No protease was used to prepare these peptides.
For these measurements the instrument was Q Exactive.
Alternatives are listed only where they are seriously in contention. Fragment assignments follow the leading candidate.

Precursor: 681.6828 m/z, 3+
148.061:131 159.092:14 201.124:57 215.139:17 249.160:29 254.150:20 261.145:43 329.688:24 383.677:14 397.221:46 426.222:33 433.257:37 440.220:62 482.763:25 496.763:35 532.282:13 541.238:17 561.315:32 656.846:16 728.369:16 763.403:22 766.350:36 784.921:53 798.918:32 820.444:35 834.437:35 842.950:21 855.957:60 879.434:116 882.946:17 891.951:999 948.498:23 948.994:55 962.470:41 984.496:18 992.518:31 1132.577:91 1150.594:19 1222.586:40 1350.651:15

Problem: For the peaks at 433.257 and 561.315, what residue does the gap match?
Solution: Here the gap is 128.058, a match for glutamine (Q) with its residue mass of 128.059.

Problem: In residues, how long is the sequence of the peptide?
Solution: Number of residues: 17.

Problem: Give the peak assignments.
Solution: 148.061: y1 | 249.160: a2 | 261.145: y2 | 329.688: b5(2+) | 433.257: b3 | 561.315: b4 | 656.846: b10(2+) | 763.403: b12(2+) | 798.918: b13(2+) | 834.437: b14(2+) | 882.946: b15-H2O(2+) | 891.951: b15(2+) | 948.498: b16(2+) | 984.496: b7

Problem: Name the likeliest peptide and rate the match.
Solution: YLRQPYYATRVNAADIE
Reliability: 99%